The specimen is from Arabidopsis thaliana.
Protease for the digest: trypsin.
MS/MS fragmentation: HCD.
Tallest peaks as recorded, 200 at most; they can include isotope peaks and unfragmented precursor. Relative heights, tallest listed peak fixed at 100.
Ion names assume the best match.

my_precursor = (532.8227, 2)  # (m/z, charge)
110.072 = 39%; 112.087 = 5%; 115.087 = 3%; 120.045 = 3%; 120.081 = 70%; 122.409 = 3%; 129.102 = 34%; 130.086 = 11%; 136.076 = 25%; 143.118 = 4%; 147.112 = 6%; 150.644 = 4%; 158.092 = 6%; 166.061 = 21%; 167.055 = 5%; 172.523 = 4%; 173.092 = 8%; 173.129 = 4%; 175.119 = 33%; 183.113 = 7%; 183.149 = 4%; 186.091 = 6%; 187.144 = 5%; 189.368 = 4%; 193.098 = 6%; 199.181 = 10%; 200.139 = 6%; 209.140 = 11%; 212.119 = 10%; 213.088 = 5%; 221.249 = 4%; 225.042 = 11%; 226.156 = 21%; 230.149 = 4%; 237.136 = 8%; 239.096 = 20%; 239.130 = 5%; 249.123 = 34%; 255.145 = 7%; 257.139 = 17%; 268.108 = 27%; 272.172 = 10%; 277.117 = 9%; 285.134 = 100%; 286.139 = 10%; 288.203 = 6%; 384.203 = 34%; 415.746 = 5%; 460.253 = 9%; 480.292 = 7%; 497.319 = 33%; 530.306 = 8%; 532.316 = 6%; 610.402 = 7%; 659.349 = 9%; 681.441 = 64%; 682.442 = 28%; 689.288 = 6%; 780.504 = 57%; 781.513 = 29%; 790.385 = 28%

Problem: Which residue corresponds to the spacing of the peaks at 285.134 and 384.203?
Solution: The two peaks differ by 99.069; this matches valine (V), residue mass 99.068.

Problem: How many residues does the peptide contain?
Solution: It has 9 residues.

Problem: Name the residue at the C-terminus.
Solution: Arginine, i.e. R.

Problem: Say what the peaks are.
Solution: 175.119 = y1 | 272.172 = y2 | 497.319 = y4 | 610.402 = y5 | 681.441 = y6 | 780.504 = y7 | 285.134 = b2 | 384.203 = b3 | 158.092 = y1-NH3 | 255.145 = y2-NH3 | 480.292 = y4-NH3 | 257.139 = a2 | 209.140 = int(HV-CO) | 226.156 = int(PK) | 237.136 = int(HV) | 110.072 = imm H | 112.087 = imm R-NH3 | 120.081 = imm F | 286.139 = b2 iso1 | 682.442 = y6 iso1 | 781.513 = y7 iso1

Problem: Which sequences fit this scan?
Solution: FHVAIPKPR, probability 99%